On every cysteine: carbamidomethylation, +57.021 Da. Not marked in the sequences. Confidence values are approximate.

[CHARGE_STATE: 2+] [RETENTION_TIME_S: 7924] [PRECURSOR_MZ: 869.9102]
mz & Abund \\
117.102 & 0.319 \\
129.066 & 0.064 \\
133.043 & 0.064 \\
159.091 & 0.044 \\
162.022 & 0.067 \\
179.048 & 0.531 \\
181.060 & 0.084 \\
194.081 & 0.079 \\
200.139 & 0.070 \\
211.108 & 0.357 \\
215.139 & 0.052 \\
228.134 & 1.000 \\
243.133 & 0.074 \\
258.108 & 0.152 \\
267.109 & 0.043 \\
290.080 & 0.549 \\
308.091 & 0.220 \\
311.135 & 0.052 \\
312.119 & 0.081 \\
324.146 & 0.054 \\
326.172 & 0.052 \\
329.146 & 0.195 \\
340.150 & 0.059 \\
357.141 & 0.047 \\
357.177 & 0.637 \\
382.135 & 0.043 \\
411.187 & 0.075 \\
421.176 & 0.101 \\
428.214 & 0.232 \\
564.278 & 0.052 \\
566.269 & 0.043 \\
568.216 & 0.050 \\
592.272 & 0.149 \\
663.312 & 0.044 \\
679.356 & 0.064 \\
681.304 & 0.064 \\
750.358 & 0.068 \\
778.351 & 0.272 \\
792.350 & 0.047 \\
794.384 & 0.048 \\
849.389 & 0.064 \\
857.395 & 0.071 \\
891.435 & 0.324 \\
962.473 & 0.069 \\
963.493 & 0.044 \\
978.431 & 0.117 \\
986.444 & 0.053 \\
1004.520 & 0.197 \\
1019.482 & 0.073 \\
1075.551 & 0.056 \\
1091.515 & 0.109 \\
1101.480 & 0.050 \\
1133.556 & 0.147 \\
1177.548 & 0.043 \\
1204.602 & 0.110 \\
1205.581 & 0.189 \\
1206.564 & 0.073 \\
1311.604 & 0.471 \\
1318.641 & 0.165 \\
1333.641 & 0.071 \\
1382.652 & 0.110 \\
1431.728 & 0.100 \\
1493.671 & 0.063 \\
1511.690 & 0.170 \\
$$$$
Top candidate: VQEAPIDEHWIIEC
Confidence in the match: 0.99
Formula: C77H115N19O25S; Calculated mass: 1737.8032 Da; Mass error: +1.5 ppm; Share of listed intensity explained: 70%; From protein: Guanidinoacetate N-methyltransferase (GAMT, Q14353); Position in protein: 78-91; Neutral mass: 1737.806 Da
Interpreted peaks: Imm-C(cam) 133.043, Imm-W 159.091, y(1) 179.048, a(2) 200.139, b(2)-NH3 211.108, internal IE-CO 215.139, b(2) 228.134, internal IE 243.133, internal QE 258.108, internal EH 267.109, y(2)-H2O 290.080, y(2) 308.091, internal QEA-H2O 311.135, internal HW 324.146, internal PID 326.172, internal QEA 329.146, b(3)-NH3 340.150, b(3) 357.177, internal DEH 382.135, b(4)-NH3 411.187, y(3) 421.176, b(4) 428.214, internal EHWI 566.269, internal DEHW 568.216, internal PIDEH 592.272, internal PIDEHW 778.351, y(6) 857.395, y(7) 986.444, b(9) 1019.482, y(8) 1101.480, y(10) 1311.604, b(11) 1318.641, y(11) 1382.652, b(12) 1431.728, y(12)-H2O 1493.671, y(12) 1511.690

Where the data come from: Species: Homo sapiens. The sample: method: Q Exactive, LC-MS/MS. Frag. method: HCD.